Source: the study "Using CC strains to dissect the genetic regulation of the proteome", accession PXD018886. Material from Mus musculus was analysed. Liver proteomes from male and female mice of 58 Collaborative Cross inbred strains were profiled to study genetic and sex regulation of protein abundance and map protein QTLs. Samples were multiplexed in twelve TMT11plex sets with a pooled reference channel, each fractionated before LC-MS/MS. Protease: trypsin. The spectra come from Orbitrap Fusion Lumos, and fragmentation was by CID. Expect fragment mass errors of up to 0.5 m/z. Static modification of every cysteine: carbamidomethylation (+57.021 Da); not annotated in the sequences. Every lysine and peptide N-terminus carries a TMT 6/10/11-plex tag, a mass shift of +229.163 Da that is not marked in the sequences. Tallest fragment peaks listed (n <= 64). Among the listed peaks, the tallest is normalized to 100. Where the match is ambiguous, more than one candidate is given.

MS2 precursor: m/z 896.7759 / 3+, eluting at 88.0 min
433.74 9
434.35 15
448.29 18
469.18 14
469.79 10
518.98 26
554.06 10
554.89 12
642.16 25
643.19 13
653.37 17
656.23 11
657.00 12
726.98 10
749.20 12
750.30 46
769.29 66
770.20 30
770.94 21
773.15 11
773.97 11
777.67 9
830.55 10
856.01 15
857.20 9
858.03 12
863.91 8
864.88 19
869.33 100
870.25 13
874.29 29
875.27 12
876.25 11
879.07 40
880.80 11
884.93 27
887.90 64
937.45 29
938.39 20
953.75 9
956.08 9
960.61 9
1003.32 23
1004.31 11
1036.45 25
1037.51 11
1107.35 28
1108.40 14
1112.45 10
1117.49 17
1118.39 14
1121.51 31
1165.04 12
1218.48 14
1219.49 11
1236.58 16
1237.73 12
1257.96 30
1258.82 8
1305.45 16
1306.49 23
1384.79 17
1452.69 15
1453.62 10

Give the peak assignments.
448.29 y4, 642.16 y6, 643.19 y6 13C, 653.37 y12++, 656.23 b4, 726.98 y13++ or b12-H2O++, 769.29 b5, 770.20 b5 13C, 773.15 y7, 874.29 y8, 875.27 y8 13C, 937.45 b7, 938.39 b7 13C, 960.61 y18++, 1003.32 y9, 1004.31 y9 13C, 1036.45 b8, 1037.51 b8 13C, 1117.49 y10, 1118.39 y10 13C, 1121.51 b19++, 1218.48 y11, 1219.49 y11 13C, 1236.58 b10, 1237.73 b10 13C, 1257.96 b22++, 1305.45 y12, 1452.69 y13 or b12-H2O

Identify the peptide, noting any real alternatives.
1. LSPELPAVAEFSTNETMGHSADR 99%

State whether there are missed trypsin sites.
Count: 0.

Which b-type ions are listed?
b4, b5, b7, b8, b10, b19 and b22.

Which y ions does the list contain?
y4, y6, y7, y8, y9, y10, y11, y12 and y18.

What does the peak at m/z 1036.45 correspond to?
At m/z 1036.45 the ion is b8, which denotes the first 8 residues (LSPELPAV), charge 1+.